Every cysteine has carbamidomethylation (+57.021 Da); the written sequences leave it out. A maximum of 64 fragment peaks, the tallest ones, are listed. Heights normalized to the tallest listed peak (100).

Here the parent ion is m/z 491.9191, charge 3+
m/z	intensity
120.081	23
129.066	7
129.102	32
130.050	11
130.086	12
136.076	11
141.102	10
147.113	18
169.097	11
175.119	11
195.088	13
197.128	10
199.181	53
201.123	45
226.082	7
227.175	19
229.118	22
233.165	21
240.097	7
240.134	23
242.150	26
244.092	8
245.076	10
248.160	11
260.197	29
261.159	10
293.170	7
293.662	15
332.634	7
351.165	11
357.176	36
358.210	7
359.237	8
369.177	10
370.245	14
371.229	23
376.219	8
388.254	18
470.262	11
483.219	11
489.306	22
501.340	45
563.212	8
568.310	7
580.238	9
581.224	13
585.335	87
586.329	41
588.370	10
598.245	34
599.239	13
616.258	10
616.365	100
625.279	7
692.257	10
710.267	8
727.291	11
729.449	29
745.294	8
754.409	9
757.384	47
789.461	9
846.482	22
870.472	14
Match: EKENDELDIQLK, near certain
PTMs: none; Theoretical neutral mass: 1472.7359 Da; Error: -0.3 ppm; Intensity explained: 39%; Cleavages seen: 7 of 11; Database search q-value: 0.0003; Measured neutral mass: 1472.735 Da
Ion assignments: 129.102 (y1-H2O), 130.086 (y1-NH3), 147.113 (y1), 240.134 (b2-H2O), 260.197 (y2), 357.176 (DIQ internal), 369.177 (b3-H2O), 370.245 (y3-H2O), 371.229 (y3-NH3), 388.254 (y3), 470.262 (LDIQ internal), 483.219 (b4-H2O), 501.340 (y4), 598.245 (b5-H2O), 616.258 (b5), 616.365 (y5), 727.291 (b6-H2O), 729.449 (y6), 745.294 (b6)

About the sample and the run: The specimen is from Homo sapiens. Enzyme used for proteolysis: trypsin. Precursors were fragmented using HCD; instrument: Q Exactive.